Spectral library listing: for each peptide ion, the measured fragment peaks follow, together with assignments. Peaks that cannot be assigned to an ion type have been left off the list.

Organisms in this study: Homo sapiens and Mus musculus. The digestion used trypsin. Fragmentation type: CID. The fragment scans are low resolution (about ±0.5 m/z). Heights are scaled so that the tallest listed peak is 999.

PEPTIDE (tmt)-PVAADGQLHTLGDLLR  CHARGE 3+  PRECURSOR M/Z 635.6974
• 401.30 → 352 (y3);
• 402.25 → 102 (y3 iso1);
• 426.46 → 197 (b2);
• 462.96 → 290 (y8++);
• 491.47 → 77 (b8++);
• 497.40 → 168 (b3);
• 560.06 → 455 (b9++);
• 568.46 → 125 (b4);
• 573.46 → 313 (y5);
• 574.55 → 80 (y5 iso1);
• 601.49 → 236 (b10-H2O++);
• 610.64 → 469 (b10++);
• 629.90 → 999 (parent-H2O+++);
• 658.05 → 196 (b11-H2O++);
• 683.39 → 680 (b5);
• 684.46 → 172 (b5 iso1);
• 686.43 → 309 (y6);
• 687.43 → 102 (y6 iso1);
• 787.41 → 594 (y7);
• 788.45 → 121 (y7 iso1);
• 809.78 → 134 (b14++);
• 866.33 → 154 (b15++);
• 868.33 → 308 (b7);
• 869.21 → 155 (b7 iso1);
• 924.50 → 306 (y8);
• 981.63 → 395 (b8);
• 982.60 → 216 (b8 iso1)
Posterior probability: 0.99